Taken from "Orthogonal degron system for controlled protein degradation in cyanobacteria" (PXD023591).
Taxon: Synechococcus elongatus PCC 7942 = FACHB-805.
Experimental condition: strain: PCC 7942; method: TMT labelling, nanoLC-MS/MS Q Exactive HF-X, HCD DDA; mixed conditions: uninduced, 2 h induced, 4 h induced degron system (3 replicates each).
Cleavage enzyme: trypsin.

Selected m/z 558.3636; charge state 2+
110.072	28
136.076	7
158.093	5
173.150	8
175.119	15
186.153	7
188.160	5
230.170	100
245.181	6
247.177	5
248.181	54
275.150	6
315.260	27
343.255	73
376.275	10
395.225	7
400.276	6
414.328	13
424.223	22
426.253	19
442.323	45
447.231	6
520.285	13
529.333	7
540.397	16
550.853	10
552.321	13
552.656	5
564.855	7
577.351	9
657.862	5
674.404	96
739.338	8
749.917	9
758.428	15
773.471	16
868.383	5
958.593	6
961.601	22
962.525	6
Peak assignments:
- cleaved tag, 230.170
- a1+, 315.260
- b1+, 343.255
- y1+, 376.275
- a2+, 414.328
- b2+, 442.323
- y4+, 577.351
- y5+, 674.404
- y6+, 773.471
Candidates, best first:
1. [+229.1629]-LVPGSGK[+229.1629] [0.99]
Calculated monoisotopic mass: 1114.7116 Da; Error: +0.9 ppm; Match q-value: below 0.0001; Neutral mass: 1114.713 Da; Order not fixed by the main ion series: G4-G6